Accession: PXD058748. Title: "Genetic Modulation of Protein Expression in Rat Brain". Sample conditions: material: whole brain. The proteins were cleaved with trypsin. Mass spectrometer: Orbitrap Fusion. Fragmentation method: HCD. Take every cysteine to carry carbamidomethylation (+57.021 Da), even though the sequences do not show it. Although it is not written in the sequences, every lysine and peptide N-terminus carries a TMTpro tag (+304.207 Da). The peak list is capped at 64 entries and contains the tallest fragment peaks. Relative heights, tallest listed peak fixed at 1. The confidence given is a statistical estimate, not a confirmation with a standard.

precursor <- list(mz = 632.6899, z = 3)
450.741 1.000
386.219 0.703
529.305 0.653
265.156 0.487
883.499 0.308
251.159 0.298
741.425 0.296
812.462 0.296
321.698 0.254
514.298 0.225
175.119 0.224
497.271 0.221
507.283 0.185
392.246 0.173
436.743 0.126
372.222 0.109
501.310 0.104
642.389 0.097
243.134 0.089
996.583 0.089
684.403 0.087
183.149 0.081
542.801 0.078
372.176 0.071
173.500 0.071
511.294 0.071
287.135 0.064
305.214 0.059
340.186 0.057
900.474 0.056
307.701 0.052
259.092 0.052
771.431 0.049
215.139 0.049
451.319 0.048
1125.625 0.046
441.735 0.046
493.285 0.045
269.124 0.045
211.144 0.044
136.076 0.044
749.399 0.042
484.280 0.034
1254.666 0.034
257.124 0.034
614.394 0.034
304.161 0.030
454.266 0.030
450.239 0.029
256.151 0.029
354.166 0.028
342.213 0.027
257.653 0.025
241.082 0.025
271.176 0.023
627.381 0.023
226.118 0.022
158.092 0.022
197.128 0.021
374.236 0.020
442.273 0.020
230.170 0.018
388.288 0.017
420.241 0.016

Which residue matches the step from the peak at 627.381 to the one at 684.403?
The residue matching the gap of 57.022 is glycine (G), residue mass 57.021.

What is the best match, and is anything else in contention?
SHLEELAAGGIPIER
Match confidence: high
Alternatives: none in contention

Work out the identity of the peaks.
y1-17 158.092 | y1 175.119 | internal-IP-28 183.149 | internal-IP 211.144 | internal-LE-28 215.139 | internal-EE-18 241.082 | internal-LE 243.134 | b2-18(2+) 256.151 | internal-AAGG 257.124 | y4(2+) 257.653 | internal-EE 259.092 | b2(2+) 265.156 | y2-17 287.135 | y2 304.161 | tag ion 305.214 | b3(2+) 321.698 | internal-PIE 340.186 | internal-LEE-18 354.166 | internal-LEE 372.176 | b4(2+) 386.219 | b1 392.246 | b5-18(2+) 441.735 | b5(2+) 450.741 | y4-17 497.271 | a2 501.310 | b6(2+) 507.283 | b2-18 511.294 | y4 514.298 | b2 529.305 | b7(2+) 542.801 | a3 614.394 | y5 627.381 | b3 642.389 | y6 684.403 | y7 741.425 | b4 771.431 | y8 812.462 | y9 883.499 | b5 900.474 | y10 996.583 | y11 1125.625 | y12 1254.666

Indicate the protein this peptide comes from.
Tuberin (Tsc2, P49816), residues 1349 to 1363.